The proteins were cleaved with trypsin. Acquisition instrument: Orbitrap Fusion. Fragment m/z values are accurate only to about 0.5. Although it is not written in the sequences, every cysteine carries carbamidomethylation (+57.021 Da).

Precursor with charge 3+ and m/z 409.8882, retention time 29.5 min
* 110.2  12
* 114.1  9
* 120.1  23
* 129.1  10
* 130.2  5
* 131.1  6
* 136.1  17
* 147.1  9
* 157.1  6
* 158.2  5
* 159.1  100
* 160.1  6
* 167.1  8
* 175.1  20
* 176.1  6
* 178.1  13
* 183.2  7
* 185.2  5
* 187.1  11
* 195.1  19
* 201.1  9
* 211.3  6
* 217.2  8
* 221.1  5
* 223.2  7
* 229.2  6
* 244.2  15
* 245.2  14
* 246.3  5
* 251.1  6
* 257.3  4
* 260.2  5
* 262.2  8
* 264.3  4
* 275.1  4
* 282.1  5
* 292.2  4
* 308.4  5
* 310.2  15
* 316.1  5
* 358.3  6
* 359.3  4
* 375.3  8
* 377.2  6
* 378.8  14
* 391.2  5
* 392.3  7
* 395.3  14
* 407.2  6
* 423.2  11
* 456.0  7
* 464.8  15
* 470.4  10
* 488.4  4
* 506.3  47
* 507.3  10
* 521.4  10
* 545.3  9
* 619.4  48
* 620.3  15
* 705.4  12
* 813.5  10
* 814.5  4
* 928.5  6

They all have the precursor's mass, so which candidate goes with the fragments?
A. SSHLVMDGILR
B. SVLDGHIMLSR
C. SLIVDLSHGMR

Candidate B: SVLDGHIMLSR. b and y ions that find a matching peak: 5 for A, 14 for B and 3 for C.

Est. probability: 0.99
Annotation: 175.1 is y_1 | 262.2 is y_2 | 375.3 is y_3 | 506.3 is y_4 | 619.4 is y_5 | 378.8 is y_6^2 | 813.5 is y_7 | 407.2 is y_7^2 | 928.5 is y_8 | 464.8 is y_8^2 | 521.4 is y_9^2 | 187.1 is b_2 | 244.2 is y_2-H2O | 282.1 is b_3-H2O | 159.1 is a_2 | 310.2 is y_5^2 or y_8^3 | 110.2 is imm H | 507.3 is y_4 iso1 | 620.3 is y_5 iso1 | 814.5 is y_7 iso1